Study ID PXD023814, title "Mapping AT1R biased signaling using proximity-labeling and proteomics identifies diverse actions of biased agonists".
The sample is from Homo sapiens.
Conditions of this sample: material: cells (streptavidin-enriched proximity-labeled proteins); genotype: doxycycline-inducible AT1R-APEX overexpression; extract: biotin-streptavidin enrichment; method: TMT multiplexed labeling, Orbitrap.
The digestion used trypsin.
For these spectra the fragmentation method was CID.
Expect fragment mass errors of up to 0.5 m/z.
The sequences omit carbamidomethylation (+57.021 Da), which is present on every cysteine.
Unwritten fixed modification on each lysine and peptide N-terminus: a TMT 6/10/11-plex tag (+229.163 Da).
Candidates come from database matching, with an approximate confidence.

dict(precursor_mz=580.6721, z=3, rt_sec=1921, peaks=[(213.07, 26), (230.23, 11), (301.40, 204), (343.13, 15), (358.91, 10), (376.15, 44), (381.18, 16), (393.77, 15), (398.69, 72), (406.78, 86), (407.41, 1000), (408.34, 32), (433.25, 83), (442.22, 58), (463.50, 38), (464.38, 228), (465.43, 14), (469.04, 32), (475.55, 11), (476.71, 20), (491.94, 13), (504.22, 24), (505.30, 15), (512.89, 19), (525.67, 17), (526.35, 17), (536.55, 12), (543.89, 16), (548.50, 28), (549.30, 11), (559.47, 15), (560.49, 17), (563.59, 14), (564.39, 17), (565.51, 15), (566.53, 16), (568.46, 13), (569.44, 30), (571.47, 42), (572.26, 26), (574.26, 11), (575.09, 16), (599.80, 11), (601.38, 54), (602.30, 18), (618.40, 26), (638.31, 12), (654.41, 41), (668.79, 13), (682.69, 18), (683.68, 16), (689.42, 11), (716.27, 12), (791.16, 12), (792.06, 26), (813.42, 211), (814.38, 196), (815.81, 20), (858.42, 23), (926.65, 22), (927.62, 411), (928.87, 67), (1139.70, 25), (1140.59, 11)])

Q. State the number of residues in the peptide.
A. 13 residues.

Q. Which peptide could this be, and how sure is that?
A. PGSETIIPDPAGK
Est. probability: 99%

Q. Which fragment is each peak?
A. 301.40 is y4^2; 376.15 is y1; 407.41 is y6^2; 433.25 is y2; 464.38 is b7^2; 601.38 is y4; 602.30 is y4 13C; 654.41 is b11^2; 813.42 is y6; 926.65 is y7; 927.62 is b7; 1139.70 is b9